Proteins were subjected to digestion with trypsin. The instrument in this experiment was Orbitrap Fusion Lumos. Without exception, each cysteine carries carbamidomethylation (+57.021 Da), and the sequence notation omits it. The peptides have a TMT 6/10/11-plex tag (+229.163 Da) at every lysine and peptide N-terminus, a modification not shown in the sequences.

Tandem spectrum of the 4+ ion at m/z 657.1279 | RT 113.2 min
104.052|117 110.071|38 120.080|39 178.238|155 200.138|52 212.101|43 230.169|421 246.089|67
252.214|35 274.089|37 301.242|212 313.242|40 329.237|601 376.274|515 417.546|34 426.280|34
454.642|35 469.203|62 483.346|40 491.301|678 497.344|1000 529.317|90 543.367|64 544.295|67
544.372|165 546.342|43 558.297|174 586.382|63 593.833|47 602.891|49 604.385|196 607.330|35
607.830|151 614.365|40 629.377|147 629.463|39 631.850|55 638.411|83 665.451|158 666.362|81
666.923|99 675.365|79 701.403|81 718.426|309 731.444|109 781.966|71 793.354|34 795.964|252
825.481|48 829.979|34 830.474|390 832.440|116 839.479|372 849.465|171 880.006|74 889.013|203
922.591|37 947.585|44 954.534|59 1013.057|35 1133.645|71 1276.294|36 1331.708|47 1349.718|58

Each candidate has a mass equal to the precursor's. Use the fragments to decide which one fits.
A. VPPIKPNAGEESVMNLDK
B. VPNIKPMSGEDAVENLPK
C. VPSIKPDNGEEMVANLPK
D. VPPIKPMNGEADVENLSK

A fits best. b and y ion matches: 15 for A, 4 for B, 3 for C and 4 for D.

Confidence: firm
Annotation: {"immonium M": 104.052, "internal PN": 212.101, "tag ion": 230.169, "internal MN": 246.089, "a1": 301.242, "b1": 329.237, "y1": 376.274, "internal PNAGE": 469.203, "y2": 491.301, "b5++": 497.344, "y3-H2O": 586.382, "b7++": 602.891, "y3": 604.385, "b8++": 638.411, "internal PPIK": 665.451, "b9++": 666.923, "y4-NH3": 701.403, "y4": 718.426, "b10++": 731.444, "b11++": 795.964, "b12-H2O++": 830.474, "y5-NH3": 832.440, "b12++": 839.479, "y5": 849.465, "b13-H2O++": 880.006, "b13++": 889.013, "b14++": 954.534}